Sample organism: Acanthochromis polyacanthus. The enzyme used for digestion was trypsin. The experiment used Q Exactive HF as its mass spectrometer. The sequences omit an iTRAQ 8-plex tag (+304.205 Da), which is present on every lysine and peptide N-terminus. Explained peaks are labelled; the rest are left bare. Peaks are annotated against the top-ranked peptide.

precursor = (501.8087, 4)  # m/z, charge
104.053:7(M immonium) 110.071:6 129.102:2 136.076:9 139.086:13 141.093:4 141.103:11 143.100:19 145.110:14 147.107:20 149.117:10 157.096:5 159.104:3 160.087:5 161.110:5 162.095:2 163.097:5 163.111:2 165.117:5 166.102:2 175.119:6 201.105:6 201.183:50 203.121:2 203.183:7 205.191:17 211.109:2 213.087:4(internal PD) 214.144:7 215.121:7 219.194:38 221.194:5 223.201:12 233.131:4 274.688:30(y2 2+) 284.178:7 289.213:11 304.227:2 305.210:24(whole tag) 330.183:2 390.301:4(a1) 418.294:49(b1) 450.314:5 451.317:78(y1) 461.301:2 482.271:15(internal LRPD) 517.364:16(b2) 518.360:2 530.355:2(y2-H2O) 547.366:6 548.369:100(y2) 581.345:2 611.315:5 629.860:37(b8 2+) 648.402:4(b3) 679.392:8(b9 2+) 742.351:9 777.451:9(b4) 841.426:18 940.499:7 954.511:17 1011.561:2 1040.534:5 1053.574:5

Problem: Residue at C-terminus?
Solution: Lysine, symbol K.

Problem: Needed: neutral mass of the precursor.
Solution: 2003.206 Da [(m/z − 1.00728) × 4].

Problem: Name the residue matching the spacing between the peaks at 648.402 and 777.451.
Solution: The step is 129.049; glutamate (E) has residue mass 129.043 and matches it.

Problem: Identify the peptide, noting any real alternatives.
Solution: IVMELRPDVVPK
Assignment confidence: very high